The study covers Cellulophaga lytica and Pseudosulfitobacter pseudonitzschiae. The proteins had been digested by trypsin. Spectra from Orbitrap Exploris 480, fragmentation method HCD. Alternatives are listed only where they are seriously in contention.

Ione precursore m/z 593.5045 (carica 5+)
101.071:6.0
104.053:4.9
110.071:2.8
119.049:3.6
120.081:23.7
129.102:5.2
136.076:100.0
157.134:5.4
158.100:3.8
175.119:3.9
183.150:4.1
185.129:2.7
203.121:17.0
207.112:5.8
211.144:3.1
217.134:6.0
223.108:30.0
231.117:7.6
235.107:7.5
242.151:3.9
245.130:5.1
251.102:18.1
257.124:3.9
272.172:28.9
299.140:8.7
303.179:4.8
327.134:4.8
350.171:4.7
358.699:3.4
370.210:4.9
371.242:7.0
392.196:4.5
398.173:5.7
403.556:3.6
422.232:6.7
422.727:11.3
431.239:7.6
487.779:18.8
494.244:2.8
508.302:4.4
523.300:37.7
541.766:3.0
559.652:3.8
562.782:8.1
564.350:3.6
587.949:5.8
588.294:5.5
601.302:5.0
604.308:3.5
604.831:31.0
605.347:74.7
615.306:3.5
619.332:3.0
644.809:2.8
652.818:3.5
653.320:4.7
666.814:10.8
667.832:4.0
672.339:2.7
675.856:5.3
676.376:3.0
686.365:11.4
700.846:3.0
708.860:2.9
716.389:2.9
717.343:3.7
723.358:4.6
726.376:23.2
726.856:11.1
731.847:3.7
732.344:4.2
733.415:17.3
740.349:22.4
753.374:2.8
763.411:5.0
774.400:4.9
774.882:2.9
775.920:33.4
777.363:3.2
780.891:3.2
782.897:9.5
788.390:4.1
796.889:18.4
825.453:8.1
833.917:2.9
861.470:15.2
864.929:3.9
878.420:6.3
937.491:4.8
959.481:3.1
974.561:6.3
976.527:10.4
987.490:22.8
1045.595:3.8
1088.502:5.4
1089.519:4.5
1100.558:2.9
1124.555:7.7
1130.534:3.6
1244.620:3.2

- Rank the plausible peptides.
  {"SYVTEHKNEPFFLYYALQQPHVPR": "99%"}

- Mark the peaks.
  136.08 [immonium Y] | 605.35 [y5] | 523.30 [y9(2+)] | 604.83 [y10(2+)] | 223.11 [a2] | 272.17 [y2] | 120.08 [immonium F] | 740.35 [b12(2+)] | 487.78 [y8(2+)] | 796.89 [b13(2+)] | 251.10 [b2] | 733.42 [y6] | 861.47 [y7] | 686.37 [y11(2+)] | 422.73 [y7-NH3(2+)] | 666.81 [b11(2+)] | 299.14 [internal YY-CO] | 431.24 [y7(2+)] | 235.11 [internal YA] | 371.24 [y3] | 974.56 [y8] | 878.42 [b14(2+)] | 217.13 [internal PF-CO] | 101.07 [immonium Q] | 207.11 [internal YA-CO] | 398.17 [internal YYA] | 1088.50 [b9] | 157.13 [internal AL-CO] | 245.13 [internal PF] | 370.21 [internal LQQ] | 327.13 [internal YY] | 303.18 [y5(2+)] | 350.17 [b3] | 392.20 [internal PFF] | 508.30 [y4] | 732.34 [b12-NH3(2+) M+1] | 788.39 [b13-NH3(2+)] | 242.15 [internal LQ] | 257.12 [internal QQ] | 175.12 [y1] | 1045.60 [y9] | 731.85 [b12-NH3(2+)] | 403.56 [y10(3+)] | 358.70 [y6-NH3(2+)] | 959.48 [y23(3+)] | 716.39 [y6-NH3] | 110.07 [immonium H] | 185.13 [internal AL]

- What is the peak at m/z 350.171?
  The peak at m/z 350.171 is assigned to b3, which represents the first 3 residues (SYV), charge 1+.

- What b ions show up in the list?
  b2, b3, b9, b11, b12, b13 and b14.

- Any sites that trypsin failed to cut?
  1, C-terminal to K7.